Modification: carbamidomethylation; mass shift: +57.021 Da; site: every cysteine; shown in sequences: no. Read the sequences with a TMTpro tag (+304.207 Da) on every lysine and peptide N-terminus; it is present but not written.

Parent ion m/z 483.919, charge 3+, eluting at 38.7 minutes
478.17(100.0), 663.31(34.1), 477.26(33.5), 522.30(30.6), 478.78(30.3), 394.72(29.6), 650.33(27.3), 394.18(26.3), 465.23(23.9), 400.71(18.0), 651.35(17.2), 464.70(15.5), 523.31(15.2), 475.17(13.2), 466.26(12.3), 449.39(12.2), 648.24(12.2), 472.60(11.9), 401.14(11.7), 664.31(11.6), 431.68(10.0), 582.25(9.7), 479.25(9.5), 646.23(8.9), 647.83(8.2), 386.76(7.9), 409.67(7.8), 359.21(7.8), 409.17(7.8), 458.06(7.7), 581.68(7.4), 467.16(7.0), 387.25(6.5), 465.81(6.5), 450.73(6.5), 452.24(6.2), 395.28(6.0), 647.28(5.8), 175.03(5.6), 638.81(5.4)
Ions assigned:
| m/z | ion |
|---|---|
| 175.03 | y1+ |
| 359.21 | y3+ |
| 522.30 | y4+ |
| 650.33 | y5+ |
| 394.18 | y6++ |
| 477.26 | b2+ |
| 663.31 | b4+ |
| 400.71 | b5++ |
| 464.70 | b6++ |
| 582.25 | b8++ |
| 449.39 | a2+ |
| 478.17 | parent-H2O+++ |
| 664.31 | b4+ isotope |
Candidate peptides:
1) GDADHQYAIR [0.99]
Modified residues: only the fixed ones
Calculated monoisotopic mass: 1448.7333 Da
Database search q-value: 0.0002
Protein's organism: Streptomyces formicae
Neutral mass: 1448.735 Da
Order taken from the database: G1-D2, A3-D4

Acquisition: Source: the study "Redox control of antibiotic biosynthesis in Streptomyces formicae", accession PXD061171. Species of origin: Streptomyces formicae. Recorded for this sample: material: whole-cell biomass; medium: SFM agar; time: 5 days growth. Digest: trypsin. Measured on Orbitrap Eclipse (CID). MS2 resolution: low (0.5 m/z tolerance).